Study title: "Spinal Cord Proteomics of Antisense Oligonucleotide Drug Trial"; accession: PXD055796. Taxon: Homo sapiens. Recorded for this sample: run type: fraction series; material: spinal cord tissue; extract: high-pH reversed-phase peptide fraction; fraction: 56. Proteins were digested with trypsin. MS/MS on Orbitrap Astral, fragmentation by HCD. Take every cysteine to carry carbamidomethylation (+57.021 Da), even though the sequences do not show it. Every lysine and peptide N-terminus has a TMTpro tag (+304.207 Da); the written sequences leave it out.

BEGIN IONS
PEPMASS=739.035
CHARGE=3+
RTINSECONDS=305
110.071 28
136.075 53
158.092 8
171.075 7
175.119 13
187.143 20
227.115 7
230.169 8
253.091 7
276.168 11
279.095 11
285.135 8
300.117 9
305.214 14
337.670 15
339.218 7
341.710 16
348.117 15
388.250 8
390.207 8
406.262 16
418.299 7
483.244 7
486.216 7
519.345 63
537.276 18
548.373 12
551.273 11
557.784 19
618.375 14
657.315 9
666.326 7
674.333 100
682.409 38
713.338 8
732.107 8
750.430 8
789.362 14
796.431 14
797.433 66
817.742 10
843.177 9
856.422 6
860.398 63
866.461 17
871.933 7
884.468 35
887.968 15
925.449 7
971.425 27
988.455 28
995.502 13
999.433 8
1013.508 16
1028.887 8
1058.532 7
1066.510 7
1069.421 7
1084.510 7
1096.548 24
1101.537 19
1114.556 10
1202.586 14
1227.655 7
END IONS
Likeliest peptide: TIYDSETLQADHFNTR (prob. 99%)
Mods: only the fixed ones | Formula: C90[13C]7H148N24[15N]2O33 | Theoretical neutral mass: 2214.0878 Da | Explained intensity: 74% | Bonds covered: 15 of 15 | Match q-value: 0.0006 | From protein: Disco-interacting protein 2 homolog B (DIP2B, Q9P265) | Residues: 1406-1421 | Measured neutral mass: 2214.083 Da | Cleavage: one end was not made by the enzyme
Ion assignments:
* 175.119 = y1
* 276.168 = y2
* 390.207 = y3
* 537.276 = y4
* 674.333 = y5
* 337.670 = y5(2+)
* 789.362 = y6
* 860.398 = y7
* 988.455 = y8
* 1101.537 = y9
* 551.273 = y9(2+)
* 1202.586 = y10
* 666.326 = y11(2+)
* 406.262 = b1
* 519.345 = b2
* 682.409 = b3
* 797.433 = b4
* 884.468 = b5
* 1013.508 = b6
* 1114.556 = b7
* 1227.655 = b8
* 158.092 = y1-NH3
* 657.315 = y5-NH3
* 971.425 = y8-NH3
* 486.216 = y8-NH3(2+)
* 1084.510 = y9-NH3
* 866.461 = b5-H2O
* 995.502 = b6-H2O
* 1096.548 = b7-H2O
* 253.091 = internal-DH
* 279.095 = internal-YD
* 285.135 = internal-HF
* 110.071 = imm H
* 136.075 = imm Y
* 305.214 = whole tag